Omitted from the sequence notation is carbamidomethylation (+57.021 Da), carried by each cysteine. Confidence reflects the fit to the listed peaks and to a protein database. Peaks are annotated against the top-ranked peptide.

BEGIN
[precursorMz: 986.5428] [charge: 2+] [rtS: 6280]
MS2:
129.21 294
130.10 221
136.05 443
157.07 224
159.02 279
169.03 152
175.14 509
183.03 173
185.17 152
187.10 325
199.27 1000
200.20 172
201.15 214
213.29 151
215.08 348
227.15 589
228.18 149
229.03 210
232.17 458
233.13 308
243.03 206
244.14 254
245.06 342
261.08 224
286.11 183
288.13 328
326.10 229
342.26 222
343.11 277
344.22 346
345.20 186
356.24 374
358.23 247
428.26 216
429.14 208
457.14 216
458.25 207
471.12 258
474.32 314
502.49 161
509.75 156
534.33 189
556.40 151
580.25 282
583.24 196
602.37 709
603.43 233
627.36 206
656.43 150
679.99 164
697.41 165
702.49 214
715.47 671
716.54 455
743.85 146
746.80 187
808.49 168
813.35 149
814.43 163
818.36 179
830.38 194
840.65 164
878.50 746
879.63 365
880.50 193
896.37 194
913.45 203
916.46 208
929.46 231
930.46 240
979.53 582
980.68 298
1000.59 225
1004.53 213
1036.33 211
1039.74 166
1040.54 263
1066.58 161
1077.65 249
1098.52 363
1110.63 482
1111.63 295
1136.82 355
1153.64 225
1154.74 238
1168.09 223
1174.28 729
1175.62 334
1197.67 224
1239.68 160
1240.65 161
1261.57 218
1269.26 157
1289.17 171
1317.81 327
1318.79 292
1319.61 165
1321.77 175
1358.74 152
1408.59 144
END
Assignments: 175.14 y1 +R, 232.17 y2 +G, 345.20 y3 +I, 702.49 y6 +LML, 830.38 y7 +Q, 929.46 y8 +V, 1317.81 y12, 227.15 b2 +IL, 356.24 b3 +E, 199.27 a2, 627.36 a6, 1318.79 y12 isotope
Suggested sequence: ILEIGEGTTEVQLMLIGR (near certain, 99%)
Cleavages seen: 9 of 17; From protein: Acyl-CoA dehydrogenase FadE19 (MSMEI_4598, I7GDZ5); Protein positions: 366-383; Organism: Mycolicibacterium smegmatis; Order not fixed by the main ion series: I4-E6, G7-E10, L13-L15

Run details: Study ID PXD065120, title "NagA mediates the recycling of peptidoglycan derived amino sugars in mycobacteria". Origin (species): Mycolicibacterium smegmatis. The sample: material: whole cells; medium: Middlebrook 7H9; time: mid-exponential phase (OD600 0.8); genotype: wild type. Digestion enzyme: trypsin. The peptides were measured on Orbitrap Fusion. Fragment masses are of low resolution, good to about 0.5 m/z.